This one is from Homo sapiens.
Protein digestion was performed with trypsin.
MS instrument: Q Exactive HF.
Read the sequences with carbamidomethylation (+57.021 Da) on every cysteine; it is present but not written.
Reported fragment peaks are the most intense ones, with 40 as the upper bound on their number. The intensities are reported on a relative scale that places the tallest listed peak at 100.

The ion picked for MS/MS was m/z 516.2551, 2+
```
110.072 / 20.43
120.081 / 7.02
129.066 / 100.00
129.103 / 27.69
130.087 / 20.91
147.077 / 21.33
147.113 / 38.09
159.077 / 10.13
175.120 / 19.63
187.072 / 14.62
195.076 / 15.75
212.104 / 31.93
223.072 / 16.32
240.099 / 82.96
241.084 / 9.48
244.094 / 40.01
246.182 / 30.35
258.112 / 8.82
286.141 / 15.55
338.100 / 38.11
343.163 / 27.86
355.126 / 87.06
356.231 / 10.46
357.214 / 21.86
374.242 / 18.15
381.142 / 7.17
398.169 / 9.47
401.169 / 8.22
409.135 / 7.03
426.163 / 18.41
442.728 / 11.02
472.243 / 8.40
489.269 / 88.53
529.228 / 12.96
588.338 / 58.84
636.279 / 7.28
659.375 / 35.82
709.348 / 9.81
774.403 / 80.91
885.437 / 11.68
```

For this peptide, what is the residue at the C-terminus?
That is lysine (K).

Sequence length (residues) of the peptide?
The peptide has 9 residues.

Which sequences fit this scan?
EQDAVDQVK (prob. 0.99)

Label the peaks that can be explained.
* 129.103 = y1-H2O
* 130.087 = y1-NH3
* 147.113 = y1
* 159.077 = internal DA-CO
* 187.072 = internal DA
* 240.099 = b2-H2O
* 241.084 = b2-NH3
* 244.094 = internal QD
* 246.182 = y2
* 258.112 = b2
* 286.141 = internal DAV
* 343.163 = internal VDQ
* 355.126 = b3-H2O
* 356.231 = y3-H2O
* 357.214 = y3-NH3
* 374.242 = y3
* 401.169 = internal DAVD
* 426.163 = b4-H2O
* 442.728 = y8-H2O^2
* 472.243 = y4-NH3
* 489.269 = y4
* 588.338 = y5
* 659.375 = y6
* 774.403 = y7
* 885.437 = y8-NH3